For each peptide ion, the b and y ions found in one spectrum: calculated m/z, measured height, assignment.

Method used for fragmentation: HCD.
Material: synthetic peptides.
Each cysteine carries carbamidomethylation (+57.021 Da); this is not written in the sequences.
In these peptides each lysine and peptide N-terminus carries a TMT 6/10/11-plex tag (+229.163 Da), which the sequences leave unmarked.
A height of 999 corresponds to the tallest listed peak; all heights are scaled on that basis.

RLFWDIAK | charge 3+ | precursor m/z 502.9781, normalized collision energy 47
193.639 340 b1++
250.181 60 b2++
323.716 100 b3++
376.276 519 y1
386.271 170 b1
416.755 80 b4++
447.313 849 y2
474.269 999 b5++
499.355 40 b2
530.811 30 b6++
560.397 220 y3
566.329 10 b7++
646.424 50 b3
675.424 140 y4
832.503 40 b4
861.503 20 y5
947.530 190 b5
1060.614 10 b6

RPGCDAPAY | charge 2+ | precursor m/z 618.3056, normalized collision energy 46
182.081 100 y1
253.118 70 y2
350.171 70 y3
350.692 60 b4++
386.271 210 b1
408.205 999 b5++
443.724 70 b6++
492.250 70 b7++
540.346 70 b3
700.376 30 b4
815.403 689 b5
886.440 50 b6

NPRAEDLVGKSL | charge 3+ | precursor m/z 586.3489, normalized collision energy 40
219.134 30 y2
299.187 110 b3++
334.706 10 b4++
344.213 230 b1
399.227 120 b5++
456.740 999 b6++
513.282 90 b7++
562.817 40 b8++
576.392 40 y3
591.327 40 b9++
633.413 400 y4
707.417 70 y11++
732.482 200 y5
845.566 210 y6
912.474 110 b6
960.593 40 y7
1025.558 30 b7
1124.626 20 b8
1160.672 20 y9
1181.648 30 b9

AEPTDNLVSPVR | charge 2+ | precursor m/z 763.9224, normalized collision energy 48
175.119 869 y1
274.187 30 y2
301.207 909 b1
371.240 290 y3
430.250 999 b2
458.272 200 y4
527.303 60 b3
557.341 80 y5
628.350 90 b4
670.425 70 y6
743.377 559 b5
784.468 360 y7
857.420 440 b6
899.495 30 y8
970.504 60 b7
1000.542 10 y9
1069.573 20 b8
1097.595 90 y10

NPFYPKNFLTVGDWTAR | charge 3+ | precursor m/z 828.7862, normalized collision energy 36
175.119 379 y1
246.156 34 y2
344.213 999 b1
347.204 34 y3
441.266 103 b2
533.283 964 y4
588.334 344 b3
603.358 103 b6++
660.379 172 b7++
705.331 138 y6
733.913 207 b8++
751.398 379 b4
790.456 207 b9++
804.400 103 y7
818.954 69 y12++
840.979 172 b10++
867.480 586 y13++
890.514 103 b11++
905.448 241 y8
949.012 207 y14++
976.538 551 b13++
1018.532 172 y9
1022.546 103 y15++
1069.577 34 b14++
1071.073 620 y16++
1120.101 69 b15++
1155.620 207 b16++
1165.600 620 y10
1279.643 103 y11
1733.954 103 y13

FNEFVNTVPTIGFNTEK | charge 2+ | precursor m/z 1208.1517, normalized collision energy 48
376.276 340 y1
377.239 569 b1
491.282 559 b2
505.318 100 y2
606.366 80 y3
620.324 999 b3
720.409 50 y4
767.393 440 b4
866.461 170 b5
867.477 80 y5
924.499 30 y6
980.504 140 b6
1081.552 20 b7
1235.683 10 y9

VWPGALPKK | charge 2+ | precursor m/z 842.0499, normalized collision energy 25
329.239 569 b1
376.276 50 y1
515.318 919 b2
584.895 340 y7++
612.371 20 b3
669.392 30 b4
677.934 579 y8++
740.429 100 b5
830.586 350 y3
853.513 270 b6
943.670 80 y4
1014.708 40 y5
1071.729 80 y6
1168.782 999 y7
1307.824 40 b8
1354.861 370 y8

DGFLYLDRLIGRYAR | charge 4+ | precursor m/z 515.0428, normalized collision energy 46
175.119 390 y1
246.156 90 y2
283.164 20 y4++
311.675 40 y5++
335.542 190 y8+++
345.197 220 b1
373.884 10 y9+++
402.219 799 b2
409.219 170 y3
411.579 20 y10+++
424.759 160 y7++
465.933 30 y11+++
502.809 60 y8++
503.628 30 y12+++
549.287 999 b3
552.651 20 y13+++
560.323 10 y9++
571.658 90 y14+++
604.672 10 b13+++
605.327 270 b8++
616.865 10 y10++
622.342 30 y5
662.371 320 b4
698.396 30 y11++
718.411 110 b10++
735.426 20 y6
746.922 90 b11++
754.938 10 y12++
825.434 50 b5
1053.545 10 b7

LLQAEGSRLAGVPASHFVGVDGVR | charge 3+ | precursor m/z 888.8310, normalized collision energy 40
175.119 649 y1
331.209 999 y3
343.254 609 b1
446.236 120 y4
456.338 240 b2
584.397 190 b3
602.326 200 y6
634.880 90 b10++
655.434 50 b4
663.391 110 b11++
701.394 200 y7
712.925 160 b12++
784.477 150 b5
796.970 120 b14++
840.486 340 b15++
841.498 70 b6
848.462 200 y8
909.015 110 b16++
912.497 70 y18++
928.530 120 b7
941.008 100 y19++
985.521 80 y9
1105.077 80 y22++
1161.619 80 y23++
1240.643 260 y12

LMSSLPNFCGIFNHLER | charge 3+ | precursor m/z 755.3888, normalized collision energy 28
175.119 50 y1
304.162 60 y2
334.677 30 y5++
343.254 30 b1
408.212 80 y6++
417.246 50 y3
493.264 80 y8++
554.305 100 y4
561.327 40 b3
573.280 120 y9++
646.814 140 y10++
648.359 280 b4
668.347 160 y5
752.362 599 y12++
761.443 999 b5
815.416 360 y6
924.460 60 b14++
928.500 70 y7
972.539 270 b7
981.002 50 b15++
985.521 430 y8
1045.524 50 b16++
1119.607 80 b8
1145.552 300 y9
1292.620 80 y10
1336.659 40 b10
1406.663 70 y11

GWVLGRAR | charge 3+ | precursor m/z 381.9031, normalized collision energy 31
175.119 320 y1
201.632 20 y3++
230.143 60 y4++
246.156 120 y2
286.685 90 y5++
287.192 160 b1
336.219 80 y6++
402.257 20 y3
429.259 120 y7++
449.777 190 b6++
459.279 210 y4
473.271 999 b2
572.339 769 b3
671.431 60 y6
685.423 50 b4
742.445 30 b5

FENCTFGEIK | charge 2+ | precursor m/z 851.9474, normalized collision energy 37
376.276 999 y1
377.239 539 b1
489.360 599 y2
506.281 589 b2
618.402 140 y3
620.324 330 b3
675.424 500 y4
780.355 300 b4
822.492 280 y5
881.402 270 b5
923.540 190 y6
1028.471 170 b6
1083.571 110 y7
1085.492 180 b7
1197.614 110 y8
1214.535 390 b8
1326.656 80 y9
1327.619 160 b9

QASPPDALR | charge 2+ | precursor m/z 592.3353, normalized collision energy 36
175.119 659 y1
288.203 30 y2
358.229 440 b1
359.240 999 y3
429.266 370 b2
474.267 20 y4
516.298 869 b3
571.320 70 y5
613.351 10 b4
668.373 340 y6
755.405 210 y7
825.430 699 b6
826.442 559 y8
896.468 340 b7
1009.552 140 b8

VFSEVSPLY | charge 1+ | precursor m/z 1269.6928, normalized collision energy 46
182.081 20 y1
295.165 20 y2
329.239 999 b1
476.307 639 b2
563.339 500 b3
692.382 260 b4
791.450 10 b5